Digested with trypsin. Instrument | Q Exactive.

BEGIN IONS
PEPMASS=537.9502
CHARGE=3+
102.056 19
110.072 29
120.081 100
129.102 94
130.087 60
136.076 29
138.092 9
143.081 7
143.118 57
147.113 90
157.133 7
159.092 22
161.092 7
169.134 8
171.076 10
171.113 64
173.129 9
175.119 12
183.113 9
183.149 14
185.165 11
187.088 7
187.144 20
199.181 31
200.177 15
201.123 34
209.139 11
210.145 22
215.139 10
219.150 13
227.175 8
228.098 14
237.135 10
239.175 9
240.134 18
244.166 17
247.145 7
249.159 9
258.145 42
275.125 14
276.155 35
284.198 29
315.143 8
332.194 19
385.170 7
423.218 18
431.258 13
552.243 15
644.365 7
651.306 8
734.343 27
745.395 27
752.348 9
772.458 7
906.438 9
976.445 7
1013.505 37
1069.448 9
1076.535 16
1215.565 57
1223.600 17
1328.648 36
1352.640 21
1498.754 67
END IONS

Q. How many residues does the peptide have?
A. Residue count: 14.

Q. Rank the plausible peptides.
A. IGLISDERYAAFEK
Estimated confidence: near certain

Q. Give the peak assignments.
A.
* 102.056 = imm. E
* 120.081 = imm. F
* 129.102 = y1-H2O
* 130.087 = y1-NH3
* 136.076 = imm. Y
* 143.081 = internal-AA
* 143.118 = a2
* 147.113 = y1
* 171.113 = b2
* 173.129 = internal-IS-CO
* 183.113 = internal-IS-H2O
* 199.181 = internal-LI-CO
* 201.123 = internal-IS
* 227.175 = internal-LI
* 258.145 = y2-H2O
* 276.155 = y2
* 284.198 = b3
* 1013.505 = y8
* 1215.565 = y10
* 1328.648 = y11
* 1498.754 = y13

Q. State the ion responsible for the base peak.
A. The ion imm. F gives the peak at m/z 120.081; it corresponds to the immonium ion of phenylalanine.

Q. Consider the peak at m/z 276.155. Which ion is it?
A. It is y2 at m/z 276.155: the last 2 residues (EK), charge 1+.